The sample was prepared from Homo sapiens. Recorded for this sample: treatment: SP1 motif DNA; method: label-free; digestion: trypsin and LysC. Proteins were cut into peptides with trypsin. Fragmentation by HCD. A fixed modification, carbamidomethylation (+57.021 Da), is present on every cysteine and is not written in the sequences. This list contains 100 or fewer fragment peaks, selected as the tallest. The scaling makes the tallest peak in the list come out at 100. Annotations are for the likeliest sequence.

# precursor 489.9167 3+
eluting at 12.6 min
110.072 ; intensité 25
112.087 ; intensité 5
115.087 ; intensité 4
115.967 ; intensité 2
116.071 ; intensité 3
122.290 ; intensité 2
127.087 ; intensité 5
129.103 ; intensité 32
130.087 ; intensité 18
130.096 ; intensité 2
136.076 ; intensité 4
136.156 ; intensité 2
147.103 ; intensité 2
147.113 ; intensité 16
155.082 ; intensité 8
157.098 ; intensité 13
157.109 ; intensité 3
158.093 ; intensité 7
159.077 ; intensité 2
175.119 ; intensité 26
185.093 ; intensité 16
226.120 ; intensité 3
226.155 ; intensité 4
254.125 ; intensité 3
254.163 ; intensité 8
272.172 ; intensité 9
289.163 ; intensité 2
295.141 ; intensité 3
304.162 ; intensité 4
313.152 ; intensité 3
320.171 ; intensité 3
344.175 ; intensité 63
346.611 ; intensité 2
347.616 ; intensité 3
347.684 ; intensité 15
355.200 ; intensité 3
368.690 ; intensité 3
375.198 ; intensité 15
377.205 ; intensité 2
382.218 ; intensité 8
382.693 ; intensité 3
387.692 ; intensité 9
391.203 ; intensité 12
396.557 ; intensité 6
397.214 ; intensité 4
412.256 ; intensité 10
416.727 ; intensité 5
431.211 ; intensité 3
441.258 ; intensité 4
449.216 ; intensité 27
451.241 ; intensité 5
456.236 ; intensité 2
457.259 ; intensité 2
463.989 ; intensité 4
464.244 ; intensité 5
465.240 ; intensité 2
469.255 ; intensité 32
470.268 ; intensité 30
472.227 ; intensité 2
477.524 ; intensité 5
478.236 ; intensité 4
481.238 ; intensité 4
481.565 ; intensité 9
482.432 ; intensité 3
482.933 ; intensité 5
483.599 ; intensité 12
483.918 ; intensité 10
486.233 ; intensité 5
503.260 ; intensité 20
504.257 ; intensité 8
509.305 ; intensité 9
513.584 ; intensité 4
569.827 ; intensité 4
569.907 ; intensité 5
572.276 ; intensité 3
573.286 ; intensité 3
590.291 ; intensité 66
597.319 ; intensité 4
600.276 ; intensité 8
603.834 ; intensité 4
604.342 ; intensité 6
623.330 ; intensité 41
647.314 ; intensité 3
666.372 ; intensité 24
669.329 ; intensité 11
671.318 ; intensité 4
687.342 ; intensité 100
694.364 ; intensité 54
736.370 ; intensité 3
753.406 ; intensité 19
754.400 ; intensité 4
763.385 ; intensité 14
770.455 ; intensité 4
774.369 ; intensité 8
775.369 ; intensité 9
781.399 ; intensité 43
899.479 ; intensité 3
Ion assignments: 175.119 (y1 +R), 304.162 (y2 +E), 375.198 (y3 +A), 503.260 (y4 +Q), 590.291 (y5 +S), 687.342 (y6 +P), 344.175 (y6^2), 774.369 (y7 +S), 387.692 (y7^2), 254.163 (b2 +RP), 382.218 (b3 +Q), 469.255 (b4 +S), 623.330 (b6 +PG), 694.364 (b7 +A), 347.684 (b7^2), 781.399 (b8 +S), 391.203 (b8^2), 647.314 (b13^2), 157.109 (y1-H2O), 158.093 (y1-NH3), 486.233 (y4-NH3), 572.276 (y5-H2O), 669.329 (y6-H2O), 451.241 (b4-H2O), 763.385 (b8-H2O), 382.693 (b8-NH3^2), 431.211 (b9-NH3^2), 441.258 (a4), 666.372 (a7), 753.406 (a8), 483.918 (parent-H2O^3), 127.087 (int. PG-CO), 155.082 (int. PG), 157.098 (int. SP-CO), 159.077 (int. AS), 185.093 (int. SP), 226.120 (int. PQ), 295.141 (int. PQS-H2O), 313.152 (int. PQS), 112.087 (Imm-R-NH3)
Call: RPQSPGASPSQAER
Probability correct: 99%
Other contenders: none in contention
PTMs: none
Elemental formula: C59H98N22O22
Theoretical neutral mass: 1466.7226 Da
Error: +3.9 ppm
Matched intensity: 65%
Bonds covered: 11 of 13
Protein: Msx2-interacting protein (SPEN, Q96T58)
Taxon: Homo sapiens
Precursor neutral mass: 1466.728 Da
Stretches of unproven order: R1-P2, P5-G6